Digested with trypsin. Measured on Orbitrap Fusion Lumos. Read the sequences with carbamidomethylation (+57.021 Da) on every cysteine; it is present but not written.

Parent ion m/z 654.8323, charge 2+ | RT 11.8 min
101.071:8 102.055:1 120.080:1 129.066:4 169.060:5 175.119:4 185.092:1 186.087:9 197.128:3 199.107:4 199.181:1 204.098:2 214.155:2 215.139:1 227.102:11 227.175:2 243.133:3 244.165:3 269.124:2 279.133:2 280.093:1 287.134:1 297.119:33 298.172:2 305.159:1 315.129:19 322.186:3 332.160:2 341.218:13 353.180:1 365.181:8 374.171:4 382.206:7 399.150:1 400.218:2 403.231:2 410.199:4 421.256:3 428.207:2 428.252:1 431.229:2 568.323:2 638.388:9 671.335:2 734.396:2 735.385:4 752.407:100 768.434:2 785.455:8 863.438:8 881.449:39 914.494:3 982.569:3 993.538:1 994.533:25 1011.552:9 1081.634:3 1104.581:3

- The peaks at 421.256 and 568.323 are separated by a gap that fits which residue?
  A difference of 147.067 is observed; it matches phenylalanine (F), residue mass 147.068.

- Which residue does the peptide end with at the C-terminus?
  Arginine, i.e. R.

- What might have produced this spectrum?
  EGQIEPSFVFR
Probability correct: 99%

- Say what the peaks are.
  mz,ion
752.407,y6
881.449,y7
297.119,b3-18
994.533,y8
315.129,b3
227.102,int. EP
186.087,int. GQ
101.071,immonium Q
863.438,y7-18
169.060,b2-18
199.107,int. EP-28
175.119,y1
410.199,b4-18
735.385,y6-17
1104.581,y9-18
421.256,y3
243.133,int. IE
322.186,y2
431.229,int. PSFV
568.323,y4
734.396,y6-18
332.160,int. PSF
120.080,immonium F
287.134,a3
305.159,y2-17
102.055,a1
215.139,int. IE-28
185.092,int. PS

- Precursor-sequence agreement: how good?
  -0.7 ppm, based on a calculated m/z of 654.8328.